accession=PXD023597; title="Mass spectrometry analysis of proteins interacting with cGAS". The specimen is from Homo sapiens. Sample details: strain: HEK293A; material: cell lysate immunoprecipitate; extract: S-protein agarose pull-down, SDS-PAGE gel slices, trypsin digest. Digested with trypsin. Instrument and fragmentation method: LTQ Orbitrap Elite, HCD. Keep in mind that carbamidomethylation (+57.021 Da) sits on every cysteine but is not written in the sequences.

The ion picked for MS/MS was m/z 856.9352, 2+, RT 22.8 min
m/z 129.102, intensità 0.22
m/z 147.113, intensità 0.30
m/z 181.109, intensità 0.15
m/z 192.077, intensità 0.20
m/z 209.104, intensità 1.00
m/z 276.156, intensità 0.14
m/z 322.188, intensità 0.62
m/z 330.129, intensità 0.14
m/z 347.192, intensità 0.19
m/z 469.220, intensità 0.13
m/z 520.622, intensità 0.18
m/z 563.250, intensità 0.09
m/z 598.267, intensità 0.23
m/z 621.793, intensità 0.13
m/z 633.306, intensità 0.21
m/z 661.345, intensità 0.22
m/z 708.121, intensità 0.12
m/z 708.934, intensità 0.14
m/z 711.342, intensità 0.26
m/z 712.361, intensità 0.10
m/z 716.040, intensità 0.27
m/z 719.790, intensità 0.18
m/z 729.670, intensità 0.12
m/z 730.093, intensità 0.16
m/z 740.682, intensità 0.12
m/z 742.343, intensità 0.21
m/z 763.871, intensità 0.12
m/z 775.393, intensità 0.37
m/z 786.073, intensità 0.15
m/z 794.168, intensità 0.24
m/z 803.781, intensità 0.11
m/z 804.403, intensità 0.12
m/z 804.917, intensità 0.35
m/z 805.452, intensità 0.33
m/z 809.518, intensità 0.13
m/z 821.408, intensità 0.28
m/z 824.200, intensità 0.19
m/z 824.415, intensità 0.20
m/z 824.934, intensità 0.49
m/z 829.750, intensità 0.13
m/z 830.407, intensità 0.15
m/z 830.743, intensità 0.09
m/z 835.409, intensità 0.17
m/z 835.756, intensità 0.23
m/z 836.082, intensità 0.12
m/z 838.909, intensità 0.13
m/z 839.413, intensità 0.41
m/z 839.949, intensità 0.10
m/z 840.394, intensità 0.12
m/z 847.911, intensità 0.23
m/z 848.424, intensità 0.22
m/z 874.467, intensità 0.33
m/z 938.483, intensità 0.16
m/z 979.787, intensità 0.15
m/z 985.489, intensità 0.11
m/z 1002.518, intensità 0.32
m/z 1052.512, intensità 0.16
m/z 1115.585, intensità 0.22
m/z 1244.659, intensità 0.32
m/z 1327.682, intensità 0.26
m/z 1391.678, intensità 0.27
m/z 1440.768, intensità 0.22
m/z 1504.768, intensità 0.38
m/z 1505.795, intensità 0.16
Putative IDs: {"AHLM(ox)EIQVNGGTVAEK": "99%"}
Formula: C72H121N21O25S
Calculated mass: 1711.8563 Da
Precursor error: -0.3 ppm
Backbone bonds with an ion: 12 of 15
Protein match: Large ribosomal subunit protein uL3 (RPL3, P39023)
Marked peaks:
m/z 129.102, intensità 0.22 y1-18
m/z 147.113, intensità 0.30 y1
m/z 181.109, intensità 0.15 a2
m/z 192.077, intensità 0.20 unknown
m/z 209.104, intensità 1.00 b2
m/z 276.156, intensità 0.14 y2
m/z 322.188, intensità 0.62 b3
m/z 330.129, intensità 0.14 unknown
m/z 347.192, intensità 0.19 y3
m/z 469.220, intensità 0.13 b4
m/z 520.622, intensità 0.18 unknown
m/z 563.250, intensità 0.09 unknown
m/z 598.267, intensità 0.23 b5
m/z 621.793, intensità 0.13 unknown
m/z 633.306, intensità 0.21 unknown
m/z 661.345, intensità 0.22 y7
m/z 708.121, intensità 0.12 unknown
m/z 708.934, intensità 0.14 unknown
m/z 711.342, intensità 0.26 b6
m/z 712.361, intensità 0.10 unknown
m/z 716.040, intensità 0.27 unknown
m/z 719.790, intensità 0.18 unknown
m/z 729.670, intensità 0.12 unknown
m/z 730.093, intensità 0.16 unknown
m/z 740.682, intensità 0.12 unknown
m/z 742.343, intensità 0.21 unknown
m/z 763.871, intensità 0.12 unknown
m/z 775.393, intensità 0.37 y8
m/z 786.073, intensità 0.15 unknown
m/z 794.168, intensità 0.24 unknown
m/z 803.781, intensità 0.11 unknown
m/z 804.403, intensità 0.12 unknown
m/z 804.917, intensità 0.35 unknown
m/z 805.452, intensità 0.33 unknown
m/z 809.518, intensità 0.13 unknown
m/z 821.408, intensità 0.28 y15^2+
m/z 824.200, intensità 0.19 unknown
m/z 824.415, intensità 0.20 unknown
m/z 824.934, intensità 0.49 precursor-64^2+
m/z 829.750, intensità 0.13 unknown
m/z 830.407, intensità 0.15 unknown
m/z 830.743, intensità 0.09 unknown
m/z 835.409, intensità 0.17 unknown
m/z 835.756, intensità 0.23 unknown
m/z 836.082, intensità 0.12 unknown
m/z 838.909, intensità 0.13 unknown
m/z 839.413, intensità 0.41 b7
m/z 839.949, intensità 0.10 unknown
m/z 840.394, intensità 0.12 unknown
m/z 847.911, intensità 0.23 unknown
m/z 848.424, intensità 0.22 precursor-17^2+
m/z 874.467, intensità 0.33 y9
m/z 938.483, intensità 0.16 b8
m/z 979.787, intensità 0.15 unknown
m/z 985.489, intensità 0.11 y10-17
m/z 1002.518, intensità 0.32 y10
m/z 1052.512, intensità 0.16 b9
m/z 1115.585, intensità 0.22 y11
m/z 1244.659, intensità 0.32 y12
m/z 1327.682, intensità 0.26 y13-64
m/z 1391.678, intensità 0.27 y13
m/z 1440.768, intensità 0.22 y14-64
m/z 1504.768, intensità 0.38 y14
m/z 1505.795, intensità 0.16 unknown